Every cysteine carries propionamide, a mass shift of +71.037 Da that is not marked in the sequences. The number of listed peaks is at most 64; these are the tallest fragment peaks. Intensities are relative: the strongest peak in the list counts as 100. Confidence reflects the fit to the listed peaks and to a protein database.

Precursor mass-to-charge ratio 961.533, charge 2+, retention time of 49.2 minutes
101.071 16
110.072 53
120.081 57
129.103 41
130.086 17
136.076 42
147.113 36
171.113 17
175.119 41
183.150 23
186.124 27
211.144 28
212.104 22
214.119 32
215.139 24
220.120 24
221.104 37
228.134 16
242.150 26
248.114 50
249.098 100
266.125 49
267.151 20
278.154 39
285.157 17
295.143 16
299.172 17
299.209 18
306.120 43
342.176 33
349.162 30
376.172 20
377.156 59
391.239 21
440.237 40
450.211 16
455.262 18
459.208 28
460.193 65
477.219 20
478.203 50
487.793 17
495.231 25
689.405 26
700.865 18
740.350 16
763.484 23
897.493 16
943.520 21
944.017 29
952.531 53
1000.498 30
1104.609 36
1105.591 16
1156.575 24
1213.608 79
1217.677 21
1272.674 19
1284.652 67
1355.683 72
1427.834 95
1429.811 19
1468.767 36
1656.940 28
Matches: {"QHGATPLLNSTLGQLLMK": "98%"}
Modifications: none
Theoretical neutral mass: 1921.0455 Da
Matched intensity: 51%
Neutral mass: 1921.051 Da
Stretches of unproven order: G3-T5, P6-L8, N9-L12, G13-L15
Fragment matches:
b2-NH3	249.098
y13	1427.834
b4-NH3	377.156
immonium H	110.072
p-H2O²⁺	952.531
b5-NH3	478.203
b2-H2O	248.114
b2	266.125
b3-NH3	306.120
y1-H2O	129.103
y2	278.154
y10	1104.609
y1	147.113
y16	1656.940
internal PL	211.144
y6	689.405
internal QL	242.150
b5	495.231
internal TL	215.139
internal PL-CO	183.150
y3	391.239
b5-H2O	477.219
b4-H2O	376.172
b13-H2O	1272.674
b14-H2O²⁺	700.865
internal LGQ	299.172
y1-NH3	130.086
internal LG	171.113
y17²⁺	897.493
internal LN	228.134
a1	101.071

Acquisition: Peptides were generated by digestion with trypsin. Spectra were acquired on Q Exactive.